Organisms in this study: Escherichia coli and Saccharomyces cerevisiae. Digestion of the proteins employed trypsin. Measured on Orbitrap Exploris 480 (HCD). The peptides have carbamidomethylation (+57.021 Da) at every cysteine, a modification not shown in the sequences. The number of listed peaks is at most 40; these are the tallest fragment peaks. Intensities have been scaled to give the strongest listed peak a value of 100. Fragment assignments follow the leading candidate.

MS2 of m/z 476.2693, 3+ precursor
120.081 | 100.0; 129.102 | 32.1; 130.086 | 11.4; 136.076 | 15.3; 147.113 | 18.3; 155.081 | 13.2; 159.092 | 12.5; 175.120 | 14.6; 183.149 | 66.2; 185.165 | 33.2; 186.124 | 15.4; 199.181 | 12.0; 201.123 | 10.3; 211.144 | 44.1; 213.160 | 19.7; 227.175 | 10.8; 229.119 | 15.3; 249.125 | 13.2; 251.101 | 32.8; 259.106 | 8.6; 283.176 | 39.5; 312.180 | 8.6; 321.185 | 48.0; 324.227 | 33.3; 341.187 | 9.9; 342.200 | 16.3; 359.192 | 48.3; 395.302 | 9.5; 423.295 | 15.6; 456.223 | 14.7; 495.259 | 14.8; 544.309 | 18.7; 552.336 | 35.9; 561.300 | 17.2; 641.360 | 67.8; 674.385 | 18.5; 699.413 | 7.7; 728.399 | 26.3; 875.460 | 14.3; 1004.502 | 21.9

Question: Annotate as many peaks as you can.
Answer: y1+ +K (147.113), y3+ +PD (359.192), y5+ +GK (544.309), y6+ +P (641.360), y6++ (321.185), y7+ +S (728.399), y8+ +F (875.460), y9+ +E (1004.502), b2+ +PL (211.144), b3+ +L (324.227), b4+ +V (423.295), b5+ +E (552.336), b6+ +F (699.413), y1-H2O+ (129.102), y1-NH3+ (130.086), y6-H2O++ (312.180), a2+ (183.149), a4+ (395.302), internal PG (155.081), internal LV-CO (185.165), internal GK (186.124), internal LL-CO (199.181), internal VE-CO (201.123), internal LV (213.160), internal LL (227.175), internal VE (229.119), internal PGK (283.176), internal LVE (342.200), imm(F) (120.081)

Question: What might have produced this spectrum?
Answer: PLLVEFSPGKPDK, probability 0.99

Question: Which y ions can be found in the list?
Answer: y1, y3, y5, y6, y7, y8 and y9.